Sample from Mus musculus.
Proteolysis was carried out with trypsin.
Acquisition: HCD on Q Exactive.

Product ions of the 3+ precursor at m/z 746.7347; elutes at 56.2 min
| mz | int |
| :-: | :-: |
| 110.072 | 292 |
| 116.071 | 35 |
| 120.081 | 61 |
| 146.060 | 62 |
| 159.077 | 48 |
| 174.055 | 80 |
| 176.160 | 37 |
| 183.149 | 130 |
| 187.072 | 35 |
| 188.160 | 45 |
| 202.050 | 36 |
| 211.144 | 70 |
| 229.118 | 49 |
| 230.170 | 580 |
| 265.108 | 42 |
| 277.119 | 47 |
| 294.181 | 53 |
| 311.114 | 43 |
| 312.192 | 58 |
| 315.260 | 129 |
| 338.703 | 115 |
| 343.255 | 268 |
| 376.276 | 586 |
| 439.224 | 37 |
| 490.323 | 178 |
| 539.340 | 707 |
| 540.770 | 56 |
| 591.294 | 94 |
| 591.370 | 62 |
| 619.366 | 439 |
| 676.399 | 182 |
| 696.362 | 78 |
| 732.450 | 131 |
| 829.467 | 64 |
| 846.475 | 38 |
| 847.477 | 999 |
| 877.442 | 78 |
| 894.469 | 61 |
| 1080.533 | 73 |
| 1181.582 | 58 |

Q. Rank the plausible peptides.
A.
* (+229.16)-LFELDPLTGEW(+31.99)HYK(+229.16) (0.90)

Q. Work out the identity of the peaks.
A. 110.072 (H immonium); 120.081 (F immonium); 159.077 (int(TG)); 183.149 (int(PL-CO)); 187.072 (int(GE)); 211.144 (int(PL)); 229.118 (int(LD)); 230.170 (tag ion); 277.119 (int(FE)); 294.181 (int(PLT-H2O)); 312.192 (int(PLT)); 315.260 (a1); 338.703 (y3^2); 343.255 (b1); 376.276 (y1); 439.224 (y4-NH3^2); 490.323 (b2); 539.340 (y2); 540.770 (y6^2); 591.294 (y7^2); 591.370 (a3); 619.366 (b3); 676.399 (y3); 696.362 (y9^2); 732.450 (b4); 829.467 (b5-H2O); 847.477 (b5); 877.442 (y4-NH3); 894.469 (y4); 1080.533 (y6); 1181.582 (y7)